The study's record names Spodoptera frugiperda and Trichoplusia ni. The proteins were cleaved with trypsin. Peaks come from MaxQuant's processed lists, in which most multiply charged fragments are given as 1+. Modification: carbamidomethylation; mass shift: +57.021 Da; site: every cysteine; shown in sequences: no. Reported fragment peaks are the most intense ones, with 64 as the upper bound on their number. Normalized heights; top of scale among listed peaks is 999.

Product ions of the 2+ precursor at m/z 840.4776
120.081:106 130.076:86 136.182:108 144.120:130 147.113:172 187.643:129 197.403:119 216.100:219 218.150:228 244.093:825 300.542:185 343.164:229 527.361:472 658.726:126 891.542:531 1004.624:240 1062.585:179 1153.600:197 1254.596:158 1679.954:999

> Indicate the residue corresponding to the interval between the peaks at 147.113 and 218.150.
The gap equals 71.037 and corresponds to alanine (A), which has a residue mass of 71.037.

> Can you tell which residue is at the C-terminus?
The residue is lysine (K).

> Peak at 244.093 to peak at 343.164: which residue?
Peak-to-peak difference 99.071; matches valine (V), residue mass 99.068.

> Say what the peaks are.
147.113: y1, 218.150: y2, 527.361: y5, 891.542: y8, 1004.624: y9, 244.093: b2, 343.164: b3, 1153.600: b10, 216.100: a2, 1679.954: precursor, 120.081: immonium F

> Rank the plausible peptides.
  NEVSFVIHNLPVIAK (firm)

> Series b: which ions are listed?
b2, b3 and b10.